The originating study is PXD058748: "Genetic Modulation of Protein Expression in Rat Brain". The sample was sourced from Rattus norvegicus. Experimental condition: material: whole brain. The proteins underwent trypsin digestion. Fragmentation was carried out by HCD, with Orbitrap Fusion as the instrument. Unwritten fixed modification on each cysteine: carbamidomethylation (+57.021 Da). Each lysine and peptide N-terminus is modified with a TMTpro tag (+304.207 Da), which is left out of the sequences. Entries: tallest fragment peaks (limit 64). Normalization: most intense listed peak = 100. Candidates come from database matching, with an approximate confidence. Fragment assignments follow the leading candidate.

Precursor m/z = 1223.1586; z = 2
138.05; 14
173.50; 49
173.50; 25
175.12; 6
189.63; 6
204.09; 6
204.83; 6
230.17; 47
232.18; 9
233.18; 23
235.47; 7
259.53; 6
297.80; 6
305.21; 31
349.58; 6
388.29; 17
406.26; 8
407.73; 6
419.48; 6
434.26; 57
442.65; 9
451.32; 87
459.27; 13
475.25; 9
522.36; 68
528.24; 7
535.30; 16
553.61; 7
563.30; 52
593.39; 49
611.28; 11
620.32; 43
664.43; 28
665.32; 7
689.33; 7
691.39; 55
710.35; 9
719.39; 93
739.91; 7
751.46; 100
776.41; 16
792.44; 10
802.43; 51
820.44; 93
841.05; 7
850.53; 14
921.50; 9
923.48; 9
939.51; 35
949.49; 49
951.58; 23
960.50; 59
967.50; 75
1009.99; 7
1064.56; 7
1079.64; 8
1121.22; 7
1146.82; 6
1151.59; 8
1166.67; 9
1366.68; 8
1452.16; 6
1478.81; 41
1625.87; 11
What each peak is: 305.21 is cleaved tag; 406.26 is a1; 434.26 is b1; 451.32 is y1; 522.36 is y2; 528.24 is PSAGSQ internal; 535.30 is a2; 563.30 is b2; 593.39 is y3; 620.32 is b3; 664.43 is y4; 691.39 is a4; 719.39 is b4; 739.91 is y13^2; 751.46 is y5; 792.44 is a5; 802.43 is b5-H2O; 820.44 is b5; 850.53 is y6; 939.51 is a6; 949.49 is b6-H2O; 951.58 is y7; 967.50 is b6; 1064.56 is b7; 1079.64 is y8; 1151.59 is b8; 1166.67 is y9; 1366.68 is b11; 1478.81 is y13; 1625.87 is y14
Candidates: {"EEGVTFPSAGSQTVSAAAK": 0.99}
Formula: C94[13C]14H175N23[15N]4O36
Precursor error: -0.7 ppm
Share of listed intensity explained: 72%
Cleavages seen: 17 of 18
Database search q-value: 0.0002
Protein's organism: Rattus norvegicus
Order not fixed by the main ion series: A9-G10